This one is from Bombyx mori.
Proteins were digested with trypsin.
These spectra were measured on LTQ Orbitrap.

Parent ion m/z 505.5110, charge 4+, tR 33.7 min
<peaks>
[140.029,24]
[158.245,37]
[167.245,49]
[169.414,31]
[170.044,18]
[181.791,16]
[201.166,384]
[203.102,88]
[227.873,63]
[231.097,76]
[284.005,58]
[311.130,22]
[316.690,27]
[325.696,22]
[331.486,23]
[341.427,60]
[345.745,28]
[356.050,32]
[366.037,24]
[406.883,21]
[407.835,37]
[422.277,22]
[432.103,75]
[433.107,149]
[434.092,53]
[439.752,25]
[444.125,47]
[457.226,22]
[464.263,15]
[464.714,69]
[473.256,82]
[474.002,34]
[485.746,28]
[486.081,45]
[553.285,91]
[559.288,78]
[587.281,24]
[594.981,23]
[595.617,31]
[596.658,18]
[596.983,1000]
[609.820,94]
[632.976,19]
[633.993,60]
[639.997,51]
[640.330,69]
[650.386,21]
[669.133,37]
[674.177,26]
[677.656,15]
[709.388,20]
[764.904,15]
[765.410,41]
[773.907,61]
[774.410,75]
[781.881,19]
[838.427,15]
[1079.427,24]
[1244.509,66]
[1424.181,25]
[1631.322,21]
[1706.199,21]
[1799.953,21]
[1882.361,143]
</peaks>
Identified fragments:
| m/z | ion |
|---|---|
| 422.277 | y3+ +FKK |
| 650.386 | y5+ +EV |
| 325.696 | y5++ |
| 765.410 | y6+ +D |
| 439.752 | y7++ +L |
| 609.820 | y11++ |
| 406.883 | y11+++ |
| 709.388 | y13++ +AK |
| 473.256 | y13+++ |
| 773.907 | y14++ +E |
| 838.427 | y15++ +E |
| 559.288 | y15+++ |
| 596.983 | y16+++ +I |
| 639.997 | y17+++ +E |
| 231.097 | b2+ +TE |
| 316.690 | y5-H2O++ |
| 764.904 | y14-H2O++ |
| 203.102 | a2+ |
| 457.226 | internal LDEV |
| 640.330 | y17+++ 13C |
| 774.410 | y14++ 13C |
Top hit: TEIEEAKPN[Deamidated]GALDEVFKK (prob. 90%)
Modifications: deamidation on N9 | Formula: C89H143N21O32 | Species: Bombyx mori | Residues the ladder does not order: A6-K7, P8-A11, E14-V15, F16-K18